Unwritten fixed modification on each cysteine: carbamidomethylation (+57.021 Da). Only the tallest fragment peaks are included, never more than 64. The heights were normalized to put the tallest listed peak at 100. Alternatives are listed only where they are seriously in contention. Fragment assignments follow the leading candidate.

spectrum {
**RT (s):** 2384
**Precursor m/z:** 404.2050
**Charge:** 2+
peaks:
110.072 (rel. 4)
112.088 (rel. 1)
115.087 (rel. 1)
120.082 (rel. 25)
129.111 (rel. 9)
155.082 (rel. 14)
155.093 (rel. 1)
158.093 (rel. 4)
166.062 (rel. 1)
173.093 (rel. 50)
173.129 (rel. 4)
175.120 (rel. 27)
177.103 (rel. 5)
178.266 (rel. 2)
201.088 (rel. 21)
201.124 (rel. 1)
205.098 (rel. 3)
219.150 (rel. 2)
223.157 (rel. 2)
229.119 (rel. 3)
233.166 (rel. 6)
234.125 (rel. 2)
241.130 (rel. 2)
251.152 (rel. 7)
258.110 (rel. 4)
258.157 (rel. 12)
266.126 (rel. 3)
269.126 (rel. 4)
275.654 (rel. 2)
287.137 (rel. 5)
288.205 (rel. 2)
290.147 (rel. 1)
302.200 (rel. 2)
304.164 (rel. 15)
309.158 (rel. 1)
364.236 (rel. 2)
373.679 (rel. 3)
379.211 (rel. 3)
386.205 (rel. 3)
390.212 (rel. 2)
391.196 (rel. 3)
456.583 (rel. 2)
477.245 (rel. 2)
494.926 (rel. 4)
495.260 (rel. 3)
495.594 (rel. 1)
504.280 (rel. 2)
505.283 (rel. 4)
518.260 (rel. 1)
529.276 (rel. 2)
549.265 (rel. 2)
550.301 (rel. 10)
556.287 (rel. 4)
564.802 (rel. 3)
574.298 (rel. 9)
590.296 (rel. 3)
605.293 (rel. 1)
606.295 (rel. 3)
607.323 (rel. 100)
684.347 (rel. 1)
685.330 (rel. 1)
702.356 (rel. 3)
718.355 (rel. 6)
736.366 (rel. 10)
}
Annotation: 175.120 (y1), 304.164 (y2), 550.301 (y4), 275.654 (y4 2+), 607.323 (y5), 736.366 (y6), 201.088 (b2), 258.110 (b3), 158.093 (y1-NH3), 287.137 (y2-NH3), 386.205 (y3-NH3), 590.296 (y5-NH3), 718.355 (y6-H2O), 173.093 (a2), 177.103 (internal-GF-CO), 201.124 (internal-VE-CO), 205.098 (internal-GF), 229.119 (internal-VE), 112.088 (imm R-NH3), 120.082 (imm F)
Putative peptide: AEGFVER
Conf.: 98%
Modified residues: none; Calculated mass: 806.3923 Da; Intensity explained: 67%; Backbone bonds with an ion: 5 of 6; Protein's organism: Rhizobium etli
Further peaks fit a co-eluting peptide: FLLHQPSGGTR (3+), giving 390.212 (y4), 477.245 (y5), 574.298 (y6), 702.356 (y7)

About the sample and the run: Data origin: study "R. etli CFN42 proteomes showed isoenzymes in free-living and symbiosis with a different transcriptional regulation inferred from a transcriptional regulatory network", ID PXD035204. Sample source (organism): Rhizobium etli CFN 42. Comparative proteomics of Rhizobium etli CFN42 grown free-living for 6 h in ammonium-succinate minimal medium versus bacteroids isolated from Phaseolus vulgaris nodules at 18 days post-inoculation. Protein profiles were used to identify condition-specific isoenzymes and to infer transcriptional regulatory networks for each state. Experimental condition: strain: CFN42; material: bacteroids from root nodules; setting: symbiosis with Phaseolus vulgaris; time: 18 days post-inoculation. Enzyme: trypsin. Peptides were fragmented with HCD and the spectra were recorded on LTQ.